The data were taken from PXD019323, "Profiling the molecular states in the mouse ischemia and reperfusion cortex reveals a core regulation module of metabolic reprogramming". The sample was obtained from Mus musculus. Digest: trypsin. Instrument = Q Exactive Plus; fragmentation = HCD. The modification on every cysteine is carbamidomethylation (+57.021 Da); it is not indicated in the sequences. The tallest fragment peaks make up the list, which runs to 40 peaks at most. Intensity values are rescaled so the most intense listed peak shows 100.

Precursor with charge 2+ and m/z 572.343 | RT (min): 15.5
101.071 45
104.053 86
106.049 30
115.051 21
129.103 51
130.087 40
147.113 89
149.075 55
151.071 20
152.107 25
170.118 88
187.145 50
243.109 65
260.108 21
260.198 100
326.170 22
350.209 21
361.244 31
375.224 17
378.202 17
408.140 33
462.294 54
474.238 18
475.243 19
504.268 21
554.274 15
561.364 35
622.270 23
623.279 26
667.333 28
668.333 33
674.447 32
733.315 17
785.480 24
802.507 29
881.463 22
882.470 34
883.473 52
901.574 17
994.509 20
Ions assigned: 147.11 -> y(1) +K | 361.24 -> y(2) +K(hib) | 462.29 -> y(3) +T | 561.36 -> y(4) +V | 674.45 -> y(5) +I | 802.51 -> y(6) +Q | 901.57 -> y(7) +V | 115.05 -> b(2) +GG | 243.11 -> b(3) +Q | 129.10 -> y(1)-H2O | 130.09 -> y(1)-NH3 | 785.48 -> y(6)-NH3 | 101.07 -> Imm-Q
Ranking: {"GGQVQIVTK(hib)K": 0.90}
PTMs: hydroxyisobutyrylation on K9 | Calculated mass: 1142.6659 Da | Bond coverage: 8 of 9 | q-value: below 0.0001 | Measured neutral mass: 1142.671 Da | Order not shown by the fragments: none